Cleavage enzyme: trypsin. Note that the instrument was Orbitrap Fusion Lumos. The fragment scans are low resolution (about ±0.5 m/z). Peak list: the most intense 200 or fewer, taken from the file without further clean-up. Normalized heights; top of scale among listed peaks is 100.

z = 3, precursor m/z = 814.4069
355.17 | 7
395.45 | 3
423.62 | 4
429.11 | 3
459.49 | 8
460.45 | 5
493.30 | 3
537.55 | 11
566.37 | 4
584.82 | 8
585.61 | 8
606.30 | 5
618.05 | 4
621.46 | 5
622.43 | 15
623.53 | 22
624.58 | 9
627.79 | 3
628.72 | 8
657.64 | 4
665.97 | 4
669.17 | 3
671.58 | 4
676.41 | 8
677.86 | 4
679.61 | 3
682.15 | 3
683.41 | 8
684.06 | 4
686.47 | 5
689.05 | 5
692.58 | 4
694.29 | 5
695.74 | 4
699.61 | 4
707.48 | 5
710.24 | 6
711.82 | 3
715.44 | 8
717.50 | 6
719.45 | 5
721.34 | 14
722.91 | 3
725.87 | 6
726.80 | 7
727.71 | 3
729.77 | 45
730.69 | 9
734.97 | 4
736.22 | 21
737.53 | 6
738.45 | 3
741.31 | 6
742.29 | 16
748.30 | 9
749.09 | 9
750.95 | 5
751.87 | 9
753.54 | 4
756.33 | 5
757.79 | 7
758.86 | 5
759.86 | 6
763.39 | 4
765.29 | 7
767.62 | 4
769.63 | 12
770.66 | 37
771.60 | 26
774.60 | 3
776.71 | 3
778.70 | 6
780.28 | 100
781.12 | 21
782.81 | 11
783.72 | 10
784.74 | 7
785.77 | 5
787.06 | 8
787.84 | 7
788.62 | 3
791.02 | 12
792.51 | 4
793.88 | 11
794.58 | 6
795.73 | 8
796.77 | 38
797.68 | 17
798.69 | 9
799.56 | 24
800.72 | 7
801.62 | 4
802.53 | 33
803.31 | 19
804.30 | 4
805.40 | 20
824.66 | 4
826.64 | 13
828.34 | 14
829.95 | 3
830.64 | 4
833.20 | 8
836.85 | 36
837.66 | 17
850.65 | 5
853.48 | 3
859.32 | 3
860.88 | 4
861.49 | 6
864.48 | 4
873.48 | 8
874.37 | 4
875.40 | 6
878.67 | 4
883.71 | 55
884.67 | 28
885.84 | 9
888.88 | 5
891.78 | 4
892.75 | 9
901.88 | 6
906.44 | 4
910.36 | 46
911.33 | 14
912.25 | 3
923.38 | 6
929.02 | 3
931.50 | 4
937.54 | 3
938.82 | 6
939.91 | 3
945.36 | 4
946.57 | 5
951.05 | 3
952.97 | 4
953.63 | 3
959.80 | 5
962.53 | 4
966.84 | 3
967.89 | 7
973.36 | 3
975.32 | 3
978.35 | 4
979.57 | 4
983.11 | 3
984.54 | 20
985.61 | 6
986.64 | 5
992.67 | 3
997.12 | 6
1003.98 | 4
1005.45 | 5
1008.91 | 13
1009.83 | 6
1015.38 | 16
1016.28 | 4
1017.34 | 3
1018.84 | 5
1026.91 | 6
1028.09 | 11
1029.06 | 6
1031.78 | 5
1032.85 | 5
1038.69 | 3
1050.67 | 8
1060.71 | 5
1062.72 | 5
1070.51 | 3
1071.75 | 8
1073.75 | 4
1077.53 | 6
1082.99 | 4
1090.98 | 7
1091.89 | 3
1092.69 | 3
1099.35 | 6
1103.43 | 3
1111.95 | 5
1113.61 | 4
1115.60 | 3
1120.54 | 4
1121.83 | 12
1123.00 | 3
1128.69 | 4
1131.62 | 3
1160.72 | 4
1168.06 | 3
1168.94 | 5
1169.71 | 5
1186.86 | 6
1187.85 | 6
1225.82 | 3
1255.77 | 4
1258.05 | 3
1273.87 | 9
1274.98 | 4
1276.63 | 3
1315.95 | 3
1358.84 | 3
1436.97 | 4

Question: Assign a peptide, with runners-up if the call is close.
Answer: ISPDPIFLTSDSPSTGGFYAVNR 0.99

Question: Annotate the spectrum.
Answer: 459.49 -> y4; 622.43 -> y5; 623.53 -> b6; 624.58 -> b6 M+1; 729.77 -> b14²⁺ or y14²⁺; 769.63 -> y6; 770.66 -> b7; 780.28 -> y15²⁺ or b15²⁺; 799.56 -> b16-H2O²⁺; 826.64 -> y7; 836.85 -> y16²⁺; 883.71 -> y8 or b8; 910.36 -> y17²⁺; 984.54 -> y9 or b9; 1015.38 -> y19²⁺; 1071.75 -> y10 or b10; 1186.86 -> b11; 1187.85 -> b11 M+1; 1273.87 -> b12; 1274.98 -> b12 M+1